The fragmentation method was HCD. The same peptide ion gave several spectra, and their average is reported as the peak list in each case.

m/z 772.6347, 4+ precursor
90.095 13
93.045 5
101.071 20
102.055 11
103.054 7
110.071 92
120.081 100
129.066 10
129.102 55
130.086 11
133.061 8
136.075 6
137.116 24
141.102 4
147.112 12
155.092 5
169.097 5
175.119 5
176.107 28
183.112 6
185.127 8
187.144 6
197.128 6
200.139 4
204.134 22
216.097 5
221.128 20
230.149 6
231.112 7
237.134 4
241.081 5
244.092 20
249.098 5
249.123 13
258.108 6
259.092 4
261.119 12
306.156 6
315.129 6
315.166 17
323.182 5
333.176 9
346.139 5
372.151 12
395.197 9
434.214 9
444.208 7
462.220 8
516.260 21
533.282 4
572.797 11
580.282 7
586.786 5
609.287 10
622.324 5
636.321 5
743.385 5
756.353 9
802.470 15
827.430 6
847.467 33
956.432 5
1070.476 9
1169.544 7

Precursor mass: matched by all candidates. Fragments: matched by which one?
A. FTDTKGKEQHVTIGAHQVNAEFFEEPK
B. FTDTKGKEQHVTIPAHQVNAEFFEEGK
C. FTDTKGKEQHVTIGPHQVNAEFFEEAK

B fits best.

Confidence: very strong
Explained peaks: 120.081 is imm. F, 110.071 is imm. H, 129.102 is y1-H2O+, 204.134 is y2+, 101.071 is imm. Q, 221.128 is a2+, 315.166 is y3-H2O+, 249.123 is b2+, 147.112 is y1+, 102.055 is imm. E, 130.086 is y1-NH3+, 609.287 is y5+, 333.176 is y3+, 434.214 is internal PAHQ, 1070.476 is y9+, 756.353 is y6+, 462.220 is y4+, 1169.544 is y10+, 231.112 is b2-H2O+, 444.208 is y4-H2O+, 306.156 is internal PAH, 315.129 is internal NAE, 258.108 is internal EQ, 230.149 is internal TK, 827.430 is b15++, 636.321 is b11++, 956.432 is y8+, 743.385 is b13++, 346.139 is b3-H2O+, 586.786 is b10++, 169.097 is internal PA, 241.081 is internal EE-H2O, 533.282 is internal PAHQV, 141.102 is internal PA-CO, 237.134 is internal HV, 259.092 is internal EE